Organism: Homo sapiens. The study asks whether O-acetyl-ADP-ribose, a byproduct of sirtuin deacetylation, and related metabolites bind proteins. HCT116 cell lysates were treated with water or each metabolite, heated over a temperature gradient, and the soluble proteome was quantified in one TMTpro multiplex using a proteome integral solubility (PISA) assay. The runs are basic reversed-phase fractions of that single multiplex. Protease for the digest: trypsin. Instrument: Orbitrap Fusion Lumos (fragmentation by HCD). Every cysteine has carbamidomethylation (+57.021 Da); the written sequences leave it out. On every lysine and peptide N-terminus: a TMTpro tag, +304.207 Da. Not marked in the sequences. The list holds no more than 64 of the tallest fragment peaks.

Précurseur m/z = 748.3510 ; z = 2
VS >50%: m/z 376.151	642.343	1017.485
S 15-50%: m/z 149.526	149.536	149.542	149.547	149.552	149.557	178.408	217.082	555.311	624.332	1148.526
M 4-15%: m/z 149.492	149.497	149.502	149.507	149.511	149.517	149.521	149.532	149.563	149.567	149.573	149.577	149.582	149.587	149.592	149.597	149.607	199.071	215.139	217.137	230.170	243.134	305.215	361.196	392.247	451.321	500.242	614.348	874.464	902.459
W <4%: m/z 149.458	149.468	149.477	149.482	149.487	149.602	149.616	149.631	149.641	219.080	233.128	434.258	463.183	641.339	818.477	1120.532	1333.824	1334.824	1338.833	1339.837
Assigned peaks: 392.247 is b1+ +S | 555.311 is b2+ +Y | 642.343 is b3+ +S | 902.459 is b5+ +PY | 1017.485 is b6+ +D | 1148.526 is b7+ +M | 217.082 is y2-H2O+ | 624.332 is b3-H2O+ | 614.348 is a3+ | 874.464 is a5+ | 1120.532 is a7+ | 376.151 is internal PYD | 463.183 is internal SPYD | 305.215 is whole tag
Top candidate: SYSPYDMLES - 0.98
Chemical formula: C60[13C]7H99N11[15N]2O23S; Theoretical neutral mass: 1494.6873 Da; Precursor error: +0.1 ppm; Explained intensity: 44%; Bond coverage: 6 of 9; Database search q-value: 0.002; Neutral mass: 1494.687 Da; Order not fixed by the main ion series: P4-Y5, L8-S10